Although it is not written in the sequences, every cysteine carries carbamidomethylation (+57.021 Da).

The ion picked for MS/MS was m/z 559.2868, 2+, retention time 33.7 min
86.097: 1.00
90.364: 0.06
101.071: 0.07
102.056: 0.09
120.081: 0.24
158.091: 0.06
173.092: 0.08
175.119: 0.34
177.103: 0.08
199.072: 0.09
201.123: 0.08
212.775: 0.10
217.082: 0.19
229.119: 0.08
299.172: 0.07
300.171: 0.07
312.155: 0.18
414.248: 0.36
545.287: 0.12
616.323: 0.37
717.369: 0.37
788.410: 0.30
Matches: {"ESLATAMPAAR": "high, 99%"}
Molecular formula: C46H80N14O16S
Precursor mass error: -0.6 ppm
Order taken from the database: E1-S2, P8-A10
Ion assignments:
86.097	imm L/I
102.056	a1
158.091	y1-NH3
173.092	AT internal
175.119	y1
199.072	b2-H2O
201.123	SL internal
217.082	b2
300.171	y3-NH3
312.155	b3-H2O
414.248	y4
545.287	y5
616.323	y6
717.369	y7
788.410	y8

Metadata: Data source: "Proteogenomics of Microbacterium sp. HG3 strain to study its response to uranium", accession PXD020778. This one is from Microbacterium sp. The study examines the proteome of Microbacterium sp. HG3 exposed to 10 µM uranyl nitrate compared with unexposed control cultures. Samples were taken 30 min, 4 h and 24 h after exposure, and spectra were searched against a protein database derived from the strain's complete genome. The sample: strain: HG3. Proteins were subjected to digestion with trypsin. Which instrument? Q Exactive HF.